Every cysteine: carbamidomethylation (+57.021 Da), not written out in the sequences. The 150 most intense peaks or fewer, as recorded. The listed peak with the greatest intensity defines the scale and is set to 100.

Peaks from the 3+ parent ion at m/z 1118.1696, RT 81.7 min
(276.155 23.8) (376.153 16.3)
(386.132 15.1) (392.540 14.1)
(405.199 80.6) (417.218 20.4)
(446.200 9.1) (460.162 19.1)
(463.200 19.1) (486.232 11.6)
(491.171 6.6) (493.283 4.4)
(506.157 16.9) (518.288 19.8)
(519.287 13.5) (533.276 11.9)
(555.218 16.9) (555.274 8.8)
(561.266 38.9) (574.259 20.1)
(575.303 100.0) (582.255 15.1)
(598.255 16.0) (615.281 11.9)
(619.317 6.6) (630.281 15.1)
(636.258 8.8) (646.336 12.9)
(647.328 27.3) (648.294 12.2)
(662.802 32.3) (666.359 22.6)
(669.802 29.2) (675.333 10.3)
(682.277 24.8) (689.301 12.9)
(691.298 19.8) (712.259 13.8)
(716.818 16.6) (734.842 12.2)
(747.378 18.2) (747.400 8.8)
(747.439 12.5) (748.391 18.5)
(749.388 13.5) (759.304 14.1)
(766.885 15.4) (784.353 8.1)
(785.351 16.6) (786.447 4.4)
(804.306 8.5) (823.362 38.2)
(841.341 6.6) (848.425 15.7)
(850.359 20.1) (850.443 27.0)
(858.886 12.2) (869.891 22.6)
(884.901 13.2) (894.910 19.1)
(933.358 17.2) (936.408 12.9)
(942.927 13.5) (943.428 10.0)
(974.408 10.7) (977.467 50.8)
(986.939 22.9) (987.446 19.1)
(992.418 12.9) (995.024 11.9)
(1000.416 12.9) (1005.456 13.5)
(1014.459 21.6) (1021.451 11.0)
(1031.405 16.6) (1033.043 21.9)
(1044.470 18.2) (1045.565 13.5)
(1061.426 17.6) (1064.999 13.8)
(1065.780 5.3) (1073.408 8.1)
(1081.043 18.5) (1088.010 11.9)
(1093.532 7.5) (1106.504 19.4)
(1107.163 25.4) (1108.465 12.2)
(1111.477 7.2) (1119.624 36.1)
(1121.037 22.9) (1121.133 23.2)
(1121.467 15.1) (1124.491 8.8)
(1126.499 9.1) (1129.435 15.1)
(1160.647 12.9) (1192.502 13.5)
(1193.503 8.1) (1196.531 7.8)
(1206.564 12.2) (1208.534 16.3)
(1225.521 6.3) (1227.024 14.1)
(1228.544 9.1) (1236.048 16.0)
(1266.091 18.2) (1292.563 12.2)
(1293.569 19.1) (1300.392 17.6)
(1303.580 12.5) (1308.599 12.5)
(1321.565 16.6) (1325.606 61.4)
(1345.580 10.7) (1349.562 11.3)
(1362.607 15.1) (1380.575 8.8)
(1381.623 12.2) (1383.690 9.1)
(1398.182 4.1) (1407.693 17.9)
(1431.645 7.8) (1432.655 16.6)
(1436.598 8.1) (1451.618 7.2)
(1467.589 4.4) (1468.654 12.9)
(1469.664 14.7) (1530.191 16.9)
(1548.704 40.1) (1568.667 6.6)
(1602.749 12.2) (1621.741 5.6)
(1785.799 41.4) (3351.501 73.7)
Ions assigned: 276.155 = y2; 405.199 = y3; 518.288 = y4; 575.303 = y5; 646.336 = y6; 747.378 = y7; 848.425 = y8; 977.467 = y9; 1206.564 = y11; 1293.569 = y12; 1014.459 = y20++; 1124.491 = b9; 1225.521 = b10; 1381.623 = b12; 1785.799 = b16; 1362.607 = y13-H2O; 1548.704 = y15-H2O; 1005.456 = y20-H2O++; 3351.501 = parent; 519.287 = y4 iso1
Likeliest peptide: VGYQFNDNWTVGGEFAVSSSNDETTAGIEEK isolated at M+1 - high, 90%
Elemental formula: C145H211N37O55 | Theoretical neutral mass: 3350.4851 Da | Matched intensity: 25%

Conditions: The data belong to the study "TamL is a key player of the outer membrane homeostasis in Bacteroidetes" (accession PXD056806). The sample material stems from Flavobacterium johnsoniae. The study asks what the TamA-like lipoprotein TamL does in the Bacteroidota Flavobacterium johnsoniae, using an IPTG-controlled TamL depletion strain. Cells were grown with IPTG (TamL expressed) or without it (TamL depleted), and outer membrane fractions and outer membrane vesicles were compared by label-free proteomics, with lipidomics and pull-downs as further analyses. Sample conditions: medium: CYE medium. Protein digestion was performed with trypsin. Measured on timsTOF Pro.